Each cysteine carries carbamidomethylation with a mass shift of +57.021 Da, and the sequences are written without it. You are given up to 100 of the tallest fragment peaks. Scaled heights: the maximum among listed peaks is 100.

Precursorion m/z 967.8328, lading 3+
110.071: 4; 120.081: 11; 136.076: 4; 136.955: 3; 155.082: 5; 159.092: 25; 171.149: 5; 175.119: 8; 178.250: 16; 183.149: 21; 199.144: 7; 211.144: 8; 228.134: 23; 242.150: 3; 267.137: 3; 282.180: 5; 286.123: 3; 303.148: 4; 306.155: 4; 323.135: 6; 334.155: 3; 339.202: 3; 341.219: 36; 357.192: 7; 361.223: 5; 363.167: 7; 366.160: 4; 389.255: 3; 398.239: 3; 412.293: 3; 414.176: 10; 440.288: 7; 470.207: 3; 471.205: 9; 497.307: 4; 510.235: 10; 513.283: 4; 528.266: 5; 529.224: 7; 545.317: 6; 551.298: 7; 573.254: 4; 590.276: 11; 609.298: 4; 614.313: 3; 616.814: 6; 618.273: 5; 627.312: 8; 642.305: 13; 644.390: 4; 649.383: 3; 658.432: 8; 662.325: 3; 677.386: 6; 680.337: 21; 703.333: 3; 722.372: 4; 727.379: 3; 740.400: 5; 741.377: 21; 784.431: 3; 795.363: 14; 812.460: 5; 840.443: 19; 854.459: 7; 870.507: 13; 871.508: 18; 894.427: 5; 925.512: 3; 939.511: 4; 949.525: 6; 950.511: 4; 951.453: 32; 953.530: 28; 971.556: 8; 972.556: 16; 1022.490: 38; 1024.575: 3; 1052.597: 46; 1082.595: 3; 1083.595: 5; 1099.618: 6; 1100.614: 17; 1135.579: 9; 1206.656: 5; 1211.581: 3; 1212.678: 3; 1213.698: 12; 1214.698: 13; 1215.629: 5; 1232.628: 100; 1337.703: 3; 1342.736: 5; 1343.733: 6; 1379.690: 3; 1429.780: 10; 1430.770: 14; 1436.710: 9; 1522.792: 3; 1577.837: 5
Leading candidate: VVLPMHYLVPGMQGFPIAGVDEFTAGR
P(correct): 99%
Molecular formula: C134H205N33O35S2; Calculated mass: 2900.4717 Da; Error: +1.7 ppm; Matched intensity: 59%; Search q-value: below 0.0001; Precursor neutral mass: 2900.477 Da; Stretches of unproven order: L3-H6, P10-G11, F23-G26
Identified fragments:
- 110.071: immonium H
- 120.081: immonium F
- 136.076: immonium Y
- 155.082: int(PG)
- 171.149: a2
- 175.119: y1
- 183.149: int(LP-CO)
- 199.144: b2
- 211.144: int(LP)
- 228.134: int(AGV)
- 242.150: int(IAG)
- 282.180: int(PIA)
- 286.123: int(PGM)
- 339.202: int(PIAG)
- 341.219: int(IAGV)
- 366.160: int(PMH)
- 471.205: int(PGMQG)
- 513.283: int(HYLV)
- 529.224: int(PMHY)
- 551.298: y5
- 616.814: y12++
- 618.273: int(PGMQGF)
- 642.305: int(PMHYL)
- 649.383: a6
- 662.325: y6-H2O
- 677.386: b6
- 680.337: y6
- 741.377: int(PMHYLV)
- 795.363: y7
- 840.443: b7
- 894.427: y8
- 951.453: y9
- 953.530: b8
- 1022.490: y10
- 1052.597: b9
- 1135.579: y11
- 1206.656: b11
- 1232.628: y12
- 1337.703: b12
- 1379.690: y13
- 1436.710: y14
- 1522.792: b14
Another precursor seems to contribute: GIWFSELQTPDLAISVR, charge 2, m/z 966.52; its peaks: b3 357.192, y8 870.507, y9 971.556, y10 1099.618

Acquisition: The sample comes from Moorella thermoacetica ATCC 39073. Sample conditions: strain: ATCC 39073. Digestion of the proteins employed trypsin. Acquisition: HCD on Orbitrap Fusion Lumos.